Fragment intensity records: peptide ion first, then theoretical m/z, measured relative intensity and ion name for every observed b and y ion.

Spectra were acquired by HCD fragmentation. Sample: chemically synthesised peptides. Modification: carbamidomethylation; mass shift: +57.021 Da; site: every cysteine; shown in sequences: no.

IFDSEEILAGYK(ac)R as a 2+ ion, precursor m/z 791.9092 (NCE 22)
175.12   8 = y1+
261.16   14 = b2+
345.22   12 = y2+
376.19   13 = b3+
463.22   5 = b4+
508.29   15 = y3+
565.31   100 = y4+
592.26   11 = b5+
636.35   82 = y5+
661.83   3 = y11++
721.30   29 = b6+
735.37   7 = y12++
749.43   75 = y6+
834.39   43 = b7+
862.51   28 = y7+
947.47   28 = b8+
991.56   31 = y8+
1018.51   35 = b9+
1075.53   6 = b10+
1120.60   12 = y9+
1207.63   13 = y10+
1238.59   4 = b11+
1322.66   32 = y11+
1408.70   5 = b12+
1469.73   2 = y12+

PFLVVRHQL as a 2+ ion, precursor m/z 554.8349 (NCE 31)
132.10   9 = y1+
245.13   56 = b2+
358.21   26 = b3+
397.22   11 = y3+
432.77   6 = y7++
489.29   14 = b8++
506.31   15 = y8++
553.32   12 = y4+
652.39   42 = y5+
712.45   14 = b6+
751.46   70 = y6+
864.54   100 = y7+
1011.61   44 = y8+

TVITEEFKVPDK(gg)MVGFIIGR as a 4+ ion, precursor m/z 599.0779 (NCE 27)
175.12   14 = y1+
201.12   93 = b2+
345.22   19 = y3+
458.31   21 = y4+
524.29   13 = b9++
660.35   14 = y16+++
662.40   100 = y6+
673.87   47 = y11++
694.03   46 = y17+++
723.40   14 = y12++
731.73   91 = y18+++
740.40   30 = b19+++
761.47   53 = y7+
787.45   24 = y13++
860.98   23 = y14++
892.51   15 = y8+
925.50   29 = y15++
990.02   70 = y16++
1040.55   42 = y17++

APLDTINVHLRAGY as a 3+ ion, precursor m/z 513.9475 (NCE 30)
169.10   24 = b2+
182.08   3 = y1+
358.70   14 = y6++
465.25   10 = y8++
466.24   14 = y4+
521.79   7 = y9++
572.32   33 = y10++
579.32   24 = y5+
629.83   95 = y11++
686.37   100 = y12++
716.38   40 = y6+
734.90   12 = y13++
815.45   10 = y7+
929.50   21 = y8+
1042.58   3 = y9+

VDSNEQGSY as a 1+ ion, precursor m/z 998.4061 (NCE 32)
182.08   34 = y1+
215.10   50 = b2+
269.11   39 = y2+
302.13   22 = b3+
326.13   27 = y3+
416.18   21 = b4+
454.19   46 = y4+
545.22   100 = b5+

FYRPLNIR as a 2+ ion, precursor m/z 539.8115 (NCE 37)
175.12   46 = y1+
288.20   4 = y2+
306.70   7 = y5++
311.14   9 = b2+
384.75   7 = y6++
396.21   5 = b6++
402.25   5 = y3+
466.28   6 = y7++
467.24   23 = b3+
515.33   6 = y4+
612.38   100 = y5+
677.38   9 = b5+
791.42   35 = b6+
904.50   5 = b7+

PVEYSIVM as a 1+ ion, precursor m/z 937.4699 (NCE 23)
249.13   1 = y2+
326.17   22 = b3+
489.23   35 = b4+
576.27   38 = b5+
612.31   6 = y5+
689.35   79 = b6+
741.35   4 = y6+
788.42   100 = b7+

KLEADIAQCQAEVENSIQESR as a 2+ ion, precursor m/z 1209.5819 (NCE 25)
557.29   100 = b5+
670.38   50 = b6+
833.41   50 = y7+
869.47   50 = b8+
962.45   50 = y8+
1061.52   50 = y9+
1549.69   50 = y13+

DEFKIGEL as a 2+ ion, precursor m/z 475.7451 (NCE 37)
132.10   100 = y1+
245.08   94 = b2+
261.14   10 = y2+
318.17   19 = y3+
392.15   8 = b3+
431.25   21 = y4+
520.24   2 = b4+
559.34   60 = y5+
633.32   8 = b5+
690.35   8 = b6+
706.41   34 = y6+
819.39   2 = b7+

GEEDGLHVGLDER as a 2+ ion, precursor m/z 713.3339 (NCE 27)
175.12   10 = y1+
187.07   10 = b2+
304.16   100 = y2+
316.11   3 = b3+
413.21   15 = y7++
419.19   7 = y3+
431.14   3 = b4+
469.76   3 = y8++
488.16   3 = b5+
498.27   35 = y9++
532.27   3 = y4+
555.78   21 = y10++
589.29   59 = y5+
601.25   8 = b6+
620.30   25 = y11++
684.82   3 = y12++
688.36   36 = y6+
738.31   27 = b7+
825.42   55 = y7+
837.37   36 = b8+
894.40   5 = b9+
938.51   5 = y8+
995.53   12 = y9+
1007.48   7 = b10+
1110.55   7 = y10+
1122.51   64 = b11+
1239.60   3 = y11+
1251.55   6 = b12+

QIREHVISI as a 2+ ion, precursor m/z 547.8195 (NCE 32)
110.07   5 = H immonium
132.10   7 = y1+
219.13   29 = y2+
332.22   4 = y3+
332.68   73 = b5++
382.21   68 = b6++
398.25   2 = b3+
438.76   17 = b7++
482.27   12 = b8++
527.29   3 = b4+
664.35   100 = b5+
763.42   57 = b6+
853.49   4 = y7+
876.51   13 = b7+

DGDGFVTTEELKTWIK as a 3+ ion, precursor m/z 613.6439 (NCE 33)
147.11   56 = y1+
173.06   58 = b2+
260.20   28 = y2+
288.08   35 = b3+
345.10   12 = b4+
446.28   11 = y3+
492.17   16 = b5+
547.32   25 = y4+
574.32   33 = y9++
624.85   100 = y10++
674.38   88 = y11++
747.91   28 = y12++
776.42   28 = y13++
788.50   14 = y6+
833.94   19 = y14++
862.45   11 = y15++
917.55   23 = y7+
1046.59   25 = y8+
1248.68   32 = y10+

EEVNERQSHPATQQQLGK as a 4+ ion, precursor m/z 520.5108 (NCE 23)
147.11   3 = y1+
204.13   20 = y2+
223.14   2 = y4++
259.09   3 = b2+
287.17   8 = y5++
317.22   46 = y3+
351.20   3 = y6++
445.28   39 = y4+
485.77   18 = y9++
493.60   3 = y13+++
502.90   7 = b13+++
536.61   20 = y14+++
545.59   2 = b14+++
555.25   3 = b9++
573.34   45 = y5+
574.63   100 = y15+++
607.65   80 = y16+++
639.30   3 = b11++
650.66   13 = y17+++
689.82   28 = b12++
701.39   3 = y6+
753.85   9 = b13++

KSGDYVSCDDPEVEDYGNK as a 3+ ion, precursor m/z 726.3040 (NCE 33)
147.11   12 = y1+
216.13   2 = b2+
261.16   16 = y2+
273.16   3 = b3+
318.18   33 = y3+
325.66   4 = b6++
369.18   4 = b7++
388.18   20 = b4+
412.69   1 = y7++
481.24   73 = y4+
525.74   100 = y9++
551.25   35 = b5+
564.22   4 = b10++
583.25   1 = y10++
596.27   44 = y5+
612.75   4 = b11++
650.31   94 = b6+
677.27   5 = b12++
725.31   83 = y6+
737.35   27 = b7+
824.38   92 = y7+
897.38   9 = b8+
953.42   44 = y8+
1012.40   21 = b9+
1050.47   89 = y9+
1127.43   96 = b10+
1165.50   10 = y10+
1280.53   7 = y11+
1353.53   14 = b12+